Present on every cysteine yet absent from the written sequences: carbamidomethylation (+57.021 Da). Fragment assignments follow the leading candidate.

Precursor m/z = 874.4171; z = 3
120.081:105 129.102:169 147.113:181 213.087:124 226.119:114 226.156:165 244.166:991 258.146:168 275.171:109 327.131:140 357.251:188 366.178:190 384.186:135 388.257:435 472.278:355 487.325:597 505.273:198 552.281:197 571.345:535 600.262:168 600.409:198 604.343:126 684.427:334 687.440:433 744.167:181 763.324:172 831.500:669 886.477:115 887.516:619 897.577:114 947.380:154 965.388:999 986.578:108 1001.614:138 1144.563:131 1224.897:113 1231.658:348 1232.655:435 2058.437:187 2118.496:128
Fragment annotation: 120.08 = Imm-F, 129.10 = y1-H2O, 147.11 = y1, 213.09 = internal DP, 226.12 = b2, 226.16 = y2-H2O, 244.17 = y2, 327.13 = internal PDN, 357.25 = y3, 366.18 = b4-H2O, 384.19 = b4, 472.28 = y4, 571.35 = y5, 600.26 = b6, 684.43 = y6, 763.32 = b7, 831.50 = y7, 947.38 = b9-H2O, 965.39 = b9, 1001.61 = y9, 1231.66 = y11, 1232.66 = y11+i
ID: PQSATDYSDPDNVDDGLFIVDIPK (very strong, 99%)
Chemical formula: C115H173N27O43
Theoretical neutral mass: 2620.2181 Da
Precursor error: +4.4 ppm
Bonds covered: 14 of 23
Measured neutral mass: 2620.229 Da
Order not shown by the fragments: P1-Q2, S3-A4, T5-D6, S8-D9, P10-V13, G16-L17

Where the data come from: Taxonomy: Homo sapiens. Protease used: trypsin. The spectra were recorded with HCD fragmentation.